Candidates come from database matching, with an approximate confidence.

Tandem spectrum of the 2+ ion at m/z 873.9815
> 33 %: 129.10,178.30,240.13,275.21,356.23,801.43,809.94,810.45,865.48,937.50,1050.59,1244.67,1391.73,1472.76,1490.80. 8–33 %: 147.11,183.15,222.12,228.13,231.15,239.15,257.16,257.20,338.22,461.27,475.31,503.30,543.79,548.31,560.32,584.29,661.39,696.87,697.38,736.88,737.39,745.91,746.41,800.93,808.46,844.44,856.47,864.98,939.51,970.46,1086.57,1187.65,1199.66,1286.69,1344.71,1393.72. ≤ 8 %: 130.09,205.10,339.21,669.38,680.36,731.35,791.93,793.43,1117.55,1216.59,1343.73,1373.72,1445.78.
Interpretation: KQVFGHLEFLSGEKK
Conf.: very strong, 99%
Mods: none | Calculated monoisotopic mass: 1745.9465 Da | Error: +1.1 ppm | Matched intensity: 83% | Bond coverage: 14 of 14 | Protein: Lysine-rich nucleolar protein 1 (KNOP1, Q1ED39) | Protein positions: 101-115 | Measured neutral mass: 1745.948 Da | Order taken from the database: none
Peak assignments: y1-H2O = 129.10, y12 = 1391.73, y11 = 1244.67, y13 = 1490.80, y14-NH3^2+ = 801.43, p-NH3^2+ = 865.48, b2-NH3 = 240.13, y2 = 275.21, y8 = 937.50, b13 = 1472.76, y9 = 1050.59, y14^2+ = 809.94, b3 = 356.23, y10 = 1187.65, y5 = 548.31, b14^2+ = 800.93, y7 = 808.46, b10 = 1199.66, p-H2O^2+ = 864.98, b6 = 697.38, b2-H2O = 239.15, b8 = 939.51, y13^2+ 13C = 746.41, b3-H2O = 338.22, y6 = 661.39, y13^2+ = 745.91, y4 = 461.27, y13-NH3^2+ = 737.39, b2 = 257.16, b9 = 1086.57, b13^2+ = 736.88, y1 = 147.11, b11 = 1286.69, internal QV = 228.13, b4 = 503.30, a4 = 475.31, b9^2+ = 543.79, b5 = 560.32, y2-H2O = 257.20, b3-NH3 = 339.21, b14-H2O^2+ = 791.93, b7-NH3 = 793.43, y12-H2O = 1373.72, b12 = 1343.73, b6-NH3 = 680.36, internal FG = 205.10, y1-NH3 = 130.09, a6 = 669.38

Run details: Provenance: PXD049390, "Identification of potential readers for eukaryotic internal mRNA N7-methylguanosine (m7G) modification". Biological source: Homo sapiens. The study looks for proteins that preferentially bind internal N7-methylguanosine (m7G) in mRNA. Biotinylated in vitro transcribed RNA probes carrying unmodified G or m7G were incubated with HepG2 cell lysate, and the streptavidin pull-downs were analysed by gel-fractionated protein mass spectrometry, one sample per probe split into 10 gel bands. Sample details: strain: HepG2; material: cell lysate; extract: biotinylated RNA probe streptavidin pull-down; fraction: gel band 05. Peptides were generated by digestion with trypsin. Acquisition was done on Orbitrap Fusion Lumos.